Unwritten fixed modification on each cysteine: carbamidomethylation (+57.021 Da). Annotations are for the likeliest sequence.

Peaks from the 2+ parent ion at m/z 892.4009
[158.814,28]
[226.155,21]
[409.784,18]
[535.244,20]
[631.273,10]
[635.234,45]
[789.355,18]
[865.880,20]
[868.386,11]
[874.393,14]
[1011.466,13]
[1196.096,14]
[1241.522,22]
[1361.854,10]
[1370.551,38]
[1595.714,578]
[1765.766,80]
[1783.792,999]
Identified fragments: 1011.466: y10, 1241.522: y12, 1370.551: y13, 1595.714: y15, 789.355: y15-18^2, 1783.792: parent
Match: STPKEDDSSASTSQSTR
Probability: 0.90
Chemical formula: C68H114N22O34 | Calculated monoisotopic mass: 1782.7868 Da | Precursor error: +0.3 ppm | Explained intensity: 85% | Bond coverage: 4 of 16 | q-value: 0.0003 | Protein: Eukaryotic translation initiation factor 4B (EIF4B, P23588) | Residues: 340-356 | Protein's organism: Homo sapiens | Measured neutral mass: 1782.787 Da | Stretches of unproven order: S1-T2, P3-K4, S8-R17

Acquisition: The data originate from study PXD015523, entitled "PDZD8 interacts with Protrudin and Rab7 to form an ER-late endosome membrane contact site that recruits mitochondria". The sample was taken from Homo sapiens. Sample details: strain: HCT116; material: cells; treatment: DSP crosslinking; extract: immunoprecipitation, on-bead tryptic digest. Digested with trypsin. Instrument | Q Exactive Plus. These are deconvoluted peaks, so an ion of higher charge, the precursor included, can appear at its 1+ m/z.